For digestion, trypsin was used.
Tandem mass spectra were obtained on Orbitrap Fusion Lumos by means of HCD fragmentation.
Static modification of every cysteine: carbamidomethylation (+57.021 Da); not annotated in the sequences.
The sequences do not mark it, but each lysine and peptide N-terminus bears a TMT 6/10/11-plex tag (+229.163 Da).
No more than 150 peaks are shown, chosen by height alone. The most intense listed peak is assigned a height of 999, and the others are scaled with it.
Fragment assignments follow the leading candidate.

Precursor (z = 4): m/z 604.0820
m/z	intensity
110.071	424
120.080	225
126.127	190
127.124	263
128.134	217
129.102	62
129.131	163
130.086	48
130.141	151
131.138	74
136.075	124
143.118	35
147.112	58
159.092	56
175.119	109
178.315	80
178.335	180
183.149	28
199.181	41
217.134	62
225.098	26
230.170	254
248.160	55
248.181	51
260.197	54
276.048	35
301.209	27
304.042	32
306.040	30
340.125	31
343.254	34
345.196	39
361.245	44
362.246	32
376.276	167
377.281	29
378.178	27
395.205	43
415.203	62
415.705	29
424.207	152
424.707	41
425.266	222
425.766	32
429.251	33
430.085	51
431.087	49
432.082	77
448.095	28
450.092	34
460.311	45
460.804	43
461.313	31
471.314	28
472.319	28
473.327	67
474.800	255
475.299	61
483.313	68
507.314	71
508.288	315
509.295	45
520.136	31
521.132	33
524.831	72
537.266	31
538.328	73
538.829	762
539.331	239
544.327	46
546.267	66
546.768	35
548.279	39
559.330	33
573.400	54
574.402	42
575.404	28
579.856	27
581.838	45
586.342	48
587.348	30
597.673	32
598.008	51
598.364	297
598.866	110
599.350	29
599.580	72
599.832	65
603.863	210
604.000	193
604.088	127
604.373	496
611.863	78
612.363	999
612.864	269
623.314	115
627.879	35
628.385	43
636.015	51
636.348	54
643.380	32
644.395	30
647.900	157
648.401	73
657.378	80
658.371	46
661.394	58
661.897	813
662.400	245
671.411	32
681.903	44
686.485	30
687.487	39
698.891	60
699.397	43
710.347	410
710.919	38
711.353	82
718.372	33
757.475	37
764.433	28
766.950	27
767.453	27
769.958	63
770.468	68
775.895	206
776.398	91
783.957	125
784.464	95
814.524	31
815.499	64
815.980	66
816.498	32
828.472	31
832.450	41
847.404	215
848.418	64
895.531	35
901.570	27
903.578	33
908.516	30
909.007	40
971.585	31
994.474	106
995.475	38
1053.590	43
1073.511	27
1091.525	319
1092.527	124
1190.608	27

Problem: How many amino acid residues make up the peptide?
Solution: 16 residues.

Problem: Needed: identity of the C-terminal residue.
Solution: Arginine [R].

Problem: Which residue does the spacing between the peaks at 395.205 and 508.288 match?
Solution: A difference of 113.083 is observed; it matches leucine or isoleucine (L/I), residue mass 113.084.

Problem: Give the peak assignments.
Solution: 175.119 = y(1) +R, 395.205 = y(3) +GY, 508.288 = y(4) +L, 623.314 = y(5) +D, 710.347 = y(6) +S, 847.404 = y(7) +H, 424.207 = y(7)++, 994.474 = y(8) +F, 1091.525 = y(9) +P, 546.267 = y(9)++, 345.196 = b(1) +D, 425.266 = b(3)++ +FK, 474.800 = b(4)++ +V, 538.829 = b(5)++ +Q, 612.363 = b(6)++ +F, 661.897 = b(7)++ +V, 783.957 = b(9)++ +PF, 597.673 = b(11)+++ +HS, 636.015 = b(12)+++ +D, 378.178 = y(3)-NH3, 415.203 = y(7)-H2O++, 1073.511 = y(9)-H2O, 537.266 = y(9)-H2O++, 599.580 = parent-H2O++++, 225.098 = HS internal, 340.125 = HSD internal, 110.071 = imm H, 120.080 = imm F, 136.075 = imm Y, 230.170 = cleaved tag, 126.127 = tag reporter, 127.124 = tag reporter, 128.134 = tag reporter, 129.131 = tag reporter, 130.141 = tag reporter, 131.138 = tag reporter, 415.705 = y(7)-H2O++ isotope, 424.707 = y(7)++ isotope, 425.766 = b(3)++ isotope, 475.299 = b(4)++ isotope, 509.295 = y(4) isotope, 539.331 = b(5)++ isotope, 546.768 = y(9)++ isotope, 598.008 = b(11)+++ isotope, 599.832 = parent-H2O++++ isotope, 612.864 = b(6)++ isotope, 636.348 = b(12)+++ isotope, 662.400 = b(7)++ isotope, 711.353 = y(6) isotope, 784.464 = b(9)++ isotope, 995.475 = y(8) isotope, 1092.527 = y(9) isotope

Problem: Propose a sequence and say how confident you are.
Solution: {"DFKVQFVPFHSDLGYR": "secure, 99%"}

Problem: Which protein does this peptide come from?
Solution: Lysophosphatidylserine lipase ABHD12 (ABHD12, Q8N2K0), residues 356 to 371.

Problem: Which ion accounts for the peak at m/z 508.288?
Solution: Assignment for m/z 508.288: y(4), i.e. the last 4 residues (LGYR), charge 1+.